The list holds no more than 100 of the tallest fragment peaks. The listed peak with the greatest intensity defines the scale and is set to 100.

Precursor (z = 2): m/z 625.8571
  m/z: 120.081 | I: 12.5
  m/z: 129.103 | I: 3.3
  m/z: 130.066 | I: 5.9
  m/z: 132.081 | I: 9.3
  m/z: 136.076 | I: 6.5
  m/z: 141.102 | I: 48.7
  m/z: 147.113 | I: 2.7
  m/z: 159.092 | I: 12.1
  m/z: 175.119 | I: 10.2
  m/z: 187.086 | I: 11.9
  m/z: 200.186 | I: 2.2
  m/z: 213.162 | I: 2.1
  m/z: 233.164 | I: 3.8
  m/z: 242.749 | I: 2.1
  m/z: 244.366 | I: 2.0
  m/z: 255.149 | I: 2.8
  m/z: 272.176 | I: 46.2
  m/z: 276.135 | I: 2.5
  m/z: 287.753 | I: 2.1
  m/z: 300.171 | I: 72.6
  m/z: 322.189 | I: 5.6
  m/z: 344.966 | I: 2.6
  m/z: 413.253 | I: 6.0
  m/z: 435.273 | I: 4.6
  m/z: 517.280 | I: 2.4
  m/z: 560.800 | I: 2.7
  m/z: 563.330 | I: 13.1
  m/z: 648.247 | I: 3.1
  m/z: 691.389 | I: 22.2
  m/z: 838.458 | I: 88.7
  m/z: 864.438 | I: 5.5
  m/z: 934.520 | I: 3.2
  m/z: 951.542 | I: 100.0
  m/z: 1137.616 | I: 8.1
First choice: LWIFQQLFR - secure, 99%
Monoisotopic mass: 1249.6972 Da; Intensity explained: 78%; Bonds covered: 8 of 8; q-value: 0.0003; Source protein: pre-rRNA 2'-O-ribose RNA methyltransferase FTSJ3 (FTSJ3, Q8IY81); Protein positions: 168-176; Measured neutral mass: 1249.700 Da; Termini: one end was not made by the enzyme
Peak assignments:
mz,ion
120.08,F immonium
159.09,W immonium
175.12,y1
272.18,a2
276.14,int. FQ
300.17,b2
322.19,y2
413.25,b3
435.27,y3
517.28,int. IFQQ
560.80,y8-NH3(2+)
563.33,y4
691.39,y5
838.46,y6
934.52,y7-NH3
951.54,y7
1137.62,y8

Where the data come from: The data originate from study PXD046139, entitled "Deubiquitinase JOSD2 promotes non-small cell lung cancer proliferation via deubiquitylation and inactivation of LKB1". This sample is of Homo sapiens origin. Experimental condition: material: cell lysate affinity pull-down. Proteolysis was carried out with trypsin. Mass spectrometer: Q Exactive Plus. Fragmentation method: HCD.